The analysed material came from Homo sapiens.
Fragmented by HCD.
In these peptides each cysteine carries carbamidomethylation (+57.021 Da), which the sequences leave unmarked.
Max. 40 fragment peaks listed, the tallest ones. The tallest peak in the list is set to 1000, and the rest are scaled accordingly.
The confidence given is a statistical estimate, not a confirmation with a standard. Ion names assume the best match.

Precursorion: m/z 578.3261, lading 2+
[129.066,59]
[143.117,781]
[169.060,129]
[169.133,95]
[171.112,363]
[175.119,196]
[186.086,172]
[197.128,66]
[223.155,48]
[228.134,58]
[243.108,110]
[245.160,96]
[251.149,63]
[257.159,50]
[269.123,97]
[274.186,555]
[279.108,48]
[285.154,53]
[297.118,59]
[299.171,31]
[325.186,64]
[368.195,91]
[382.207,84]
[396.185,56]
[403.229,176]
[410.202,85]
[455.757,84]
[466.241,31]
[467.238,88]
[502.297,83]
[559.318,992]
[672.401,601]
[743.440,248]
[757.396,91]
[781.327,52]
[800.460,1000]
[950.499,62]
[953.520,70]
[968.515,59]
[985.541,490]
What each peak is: 175.119 = y(1)+ +R, 274.186 = y(2)+ +V, 403.229 = y(3)+ +E, 502.297 = y(4)+ +V, 559.318 = y(5)+ +G, 672.401 = y(6)+ +L, 743.440 = y(7)+ +A, 800.460 = y(8)+ +G, 985.541 = y(10)+ +GQ, 171.112 = b(2)+ +AV, 228.134 = b(3)+ +G, 257.159 = y(2)-NH3+, 455.757 = y(9)-H2O++, 968.515 = y(10)-NH3+, 396.185 = b(5)-NH3+, 466.241 = b(6)-H2O+, 143.117 = a(2)+, 129.066 = int(GA), 186.086 = int(GQ), 243.108 = int(GQG), 285.154 = int(VGQ), 299.171 = int(GALG)
Plausible peptides:
- AVGQGALGVEVR	firm, 99%
Mods: none
Monoisotopic mass: 1154.6408 Da
Precursor mass error: -2.7 ppm
Share of listed intensity explained: 82%
Species: Homo sapiens
Stretches of unproven order: A1-V2